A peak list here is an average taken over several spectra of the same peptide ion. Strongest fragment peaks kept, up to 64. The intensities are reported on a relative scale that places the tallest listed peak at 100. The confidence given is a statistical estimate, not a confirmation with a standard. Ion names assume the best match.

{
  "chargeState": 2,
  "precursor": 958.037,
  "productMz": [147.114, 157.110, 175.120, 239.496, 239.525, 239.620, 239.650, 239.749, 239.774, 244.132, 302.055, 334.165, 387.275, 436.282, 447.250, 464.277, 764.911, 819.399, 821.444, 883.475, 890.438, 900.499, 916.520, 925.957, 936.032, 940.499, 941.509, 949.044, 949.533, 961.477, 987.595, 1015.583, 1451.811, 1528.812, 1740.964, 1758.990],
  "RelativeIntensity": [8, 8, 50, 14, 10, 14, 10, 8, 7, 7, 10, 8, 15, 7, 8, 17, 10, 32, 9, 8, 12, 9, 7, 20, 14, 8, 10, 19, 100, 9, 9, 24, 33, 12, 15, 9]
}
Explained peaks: 175.120 = y1 +R; 387.275 = y3 +LV; 900.499 = y7; 1451.811 = y13; 1758.990 = y16 +GHI; 464.277 = b4; 916.520 = b9; 1015.583 = b10 +V; 1528.812 = b14; 764.911 = b14^2+; 1740.964 = b16 +LV; 157.110 = y1-H2O; 883.475 = y7-NH3; 334.165 = b3-NH3; 447.250 = b4-NH3; 436.282 = a4; 987.595 = a10; 949.044 = precursor-H2O^2+; 949.533 = precursor-NH3^2+
Likeliest peptide: RGHIPGALNVPWTELVR, 0.90
Formula: C87H139N27O22
Calculated monoisotopic mass: 1914.0588 Da
Cleavages seen: 6 of 16
Protein: 3-mercaptopyruvate sulfurtransferase (sseA, P31142)
Protein positions: 193-209
Taxon: Escherichia coli

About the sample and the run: Organism of origin: Escherichia coli. Precursors were fragmented using HCD.